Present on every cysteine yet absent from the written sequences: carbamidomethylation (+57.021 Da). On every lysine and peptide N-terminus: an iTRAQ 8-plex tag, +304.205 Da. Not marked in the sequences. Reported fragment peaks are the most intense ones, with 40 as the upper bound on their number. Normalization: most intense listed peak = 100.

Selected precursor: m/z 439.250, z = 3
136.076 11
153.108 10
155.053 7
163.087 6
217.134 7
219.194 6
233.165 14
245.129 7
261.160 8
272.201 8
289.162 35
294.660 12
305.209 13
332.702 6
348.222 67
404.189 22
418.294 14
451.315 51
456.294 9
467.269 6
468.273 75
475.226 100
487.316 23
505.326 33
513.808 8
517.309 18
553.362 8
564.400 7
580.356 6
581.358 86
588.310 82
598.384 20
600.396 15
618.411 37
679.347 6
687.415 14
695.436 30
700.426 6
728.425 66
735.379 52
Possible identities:
* YLFLADNR, 99%
Monoisotopic mass: 1314.7239 Da | Intensity explained: 56% | Source protein: L domain-like protein (PTTT1_LOCUS44476, A0A8J9X7Q8) | Protein positions: 237-244 | Observed mass: 1314.728 Da | Order not fixed by the main ion series: N7-R8
Assigned peaks: imm Y = 136.076, int LF-CO = 233.165, int LF = 261.160, y2 = 289.162, y5^2 = 294.660, y3 = 404.189, b1 = 468.273, y4 = 475.226, a2 = 553.362, b2 = 581.358, y5 = 588.310, b3 = 728.425, y6 = 735.379

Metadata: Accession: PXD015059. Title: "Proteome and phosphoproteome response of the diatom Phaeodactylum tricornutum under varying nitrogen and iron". The analysed material came from Phaeodactylum tricornutum. Sample details: material: cells. Enzyme used for proteolysis: trypsin. Run on LTQ Orbitrap Velos.